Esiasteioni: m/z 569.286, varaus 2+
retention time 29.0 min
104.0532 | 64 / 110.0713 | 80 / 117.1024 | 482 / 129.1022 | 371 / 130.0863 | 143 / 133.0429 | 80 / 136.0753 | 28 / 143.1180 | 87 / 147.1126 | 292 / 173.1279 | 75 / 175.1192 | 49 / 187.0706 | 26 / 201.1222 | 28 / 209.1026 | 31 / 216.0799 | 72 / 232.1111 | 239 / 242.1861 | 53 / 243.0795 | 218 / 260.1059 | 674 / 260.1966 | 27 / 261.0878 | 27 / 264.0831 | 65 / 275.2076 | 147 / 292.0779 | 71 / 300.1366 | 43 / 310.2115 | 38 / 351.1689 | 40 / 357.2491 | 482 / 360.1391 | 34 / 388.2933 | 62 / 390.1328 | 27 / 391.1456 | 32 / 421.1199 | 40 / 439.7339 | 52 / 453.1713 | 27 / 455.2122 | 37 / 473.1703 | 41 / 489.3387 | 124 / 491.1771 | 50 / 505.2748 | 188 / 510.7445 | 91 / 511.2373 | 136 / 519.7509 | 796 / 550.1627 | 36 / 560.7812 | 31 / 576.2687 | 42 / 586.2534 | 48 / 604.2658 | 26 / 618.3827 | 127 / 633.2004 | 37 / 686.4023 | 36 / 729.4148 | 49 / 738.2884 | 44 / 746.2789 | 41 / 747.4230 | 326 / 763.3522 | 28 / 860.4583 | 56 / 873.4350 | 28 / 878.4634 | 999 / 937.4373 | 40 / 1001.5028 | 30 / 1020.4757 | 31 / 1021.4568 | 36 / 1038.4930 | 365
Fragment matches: y1 (147.1126), y2 (275.2076), y3 (388.2933), y4 (489.3387), y5 (618.3827), y6 (747.4230), y7 (878.4634), y7++ (439.7339), y8 (1038.4930), y8++ (519.7509), b2 (260.1059), b3 (391.1456), y1-H2O (129.1022), y1-NH3 (130.0863), y6-H2O (729.4148), y7-H2O (860.4583), y8-H2O (1020.4757), y8-H2O++ (510.7445), y8-NH3++ (511.2373), a2 (232.1111), LK internal (242.1861), ME-H2O internal (243.0795), ME internal (261.0878), C[+57.0215]M-CO internal (264.0831), C[+57.0215]M internal (292.0779), EET internal (360.1391), MEE internal (390.1328), C[+57.0215]ME internal (421.1199), MEET internal (491.1771), C[+57.0215]MEE internal (550.1627), immonium M (104.0532), immonium C(cam) (133.0429)
Leading candidate: VC[+57.0215]MEETLKK - firm
Formula: C47H84N12O16S2
Intensity explained: 71%
Backbone bonds with an ion: 8 of 8
Residues the ladder does not order: none

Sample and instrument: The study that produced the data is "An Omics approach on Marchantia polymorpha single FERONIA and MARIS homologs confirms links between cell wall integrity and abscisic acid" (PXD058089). The sample under study is from Marchantia polymorpha. Sample conditions: run type: fraction series; material: thallus with rhizoids; pooled conditions: Tak-1, Tak-2, Mpfer-1, Mpmri-1; extract: strong cation exchange fractionation; fraction: SCX fraction 7. Proteins were cut into peptides with trypsin. MS instrument: Q Exactive Plus | fragmentation: HCD.